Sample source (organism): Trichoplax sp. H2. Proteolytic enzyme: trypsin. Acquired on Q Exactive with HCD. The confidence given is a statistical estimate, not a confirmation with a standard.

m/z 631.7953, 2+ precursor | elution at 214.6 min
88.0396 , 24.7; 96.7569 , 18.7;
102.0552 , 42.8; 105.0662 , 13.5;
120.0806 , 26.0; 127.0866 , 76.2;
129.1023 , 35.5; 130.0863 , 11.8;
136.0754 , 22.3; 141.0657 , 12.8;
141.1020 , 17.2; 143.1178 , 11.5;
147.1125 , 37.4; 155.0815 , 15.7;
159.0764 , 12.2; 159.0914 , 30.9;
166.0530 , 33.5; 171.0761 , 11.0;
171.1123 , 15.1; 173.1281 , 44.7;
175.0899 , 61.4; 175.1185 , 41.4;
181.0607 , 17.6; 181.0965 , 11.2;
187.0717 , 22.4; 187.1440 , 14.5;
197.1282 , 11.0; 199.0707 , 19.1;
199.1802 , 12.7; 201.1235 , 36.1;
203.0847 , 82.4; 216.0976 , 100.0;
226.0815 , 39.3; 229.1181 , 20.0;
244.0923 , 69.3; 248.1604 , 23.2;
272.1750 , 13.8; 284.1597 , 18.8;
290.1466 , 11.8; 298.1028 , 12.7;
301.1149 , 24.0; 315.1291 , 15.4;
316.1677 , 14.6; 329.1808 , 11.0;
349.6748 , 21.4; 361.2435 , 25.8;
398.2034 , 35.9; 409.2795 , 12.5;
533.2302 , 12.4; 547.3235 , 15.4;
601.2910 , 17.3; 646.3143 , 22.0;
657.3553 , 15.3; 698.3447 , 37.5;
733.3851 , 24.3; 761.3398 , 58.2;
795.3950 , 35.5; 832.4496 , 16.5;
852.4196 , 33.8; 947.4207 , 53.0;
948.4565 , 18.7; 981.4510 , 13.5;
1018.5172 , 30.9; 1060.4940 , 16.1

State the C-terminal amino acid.
R = arginine.

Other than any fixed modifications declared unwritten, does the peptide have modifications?
No.

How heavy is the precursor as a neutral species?
From (m/z − 1.00728) × 2 we get 1261.576 Da.

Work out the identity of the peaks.
175.1185 [y1 +R]; 290.1466 [y2 +D]; 533.2302 [y4 +NE]; 646.3143 [y5 +L]; 761.3398 [y6 +D]; 947.4207 [y7 +W]; 1060.4940 [y8 +L]; 203.0847 [b2 +AM]; 316.1677 [b3 +L]; 175.0899 [a2]; 88.0396 [D immonium]; 102.0552 [E immonium]; 159.0914 [W immonium]

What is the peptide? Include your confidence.
AMLWDLNEDR
Estimated probability: 0.99

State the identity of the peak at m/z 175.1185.
m/z 175.1185 = y1; the last residue (R), charge 1+.

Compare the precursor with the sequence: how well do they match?
The m/z should be 631.7953 in theory, so the error is -0.1 ppm.

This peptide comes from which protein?
Small ribosomal subunit protein RACK1 (TRIADDRAFT_37621, B3RW27, Trichoplax adhaerens), residues 217 to 226.

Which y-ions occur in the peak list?
y1, y2, y4, y5, y6, y7 and y8.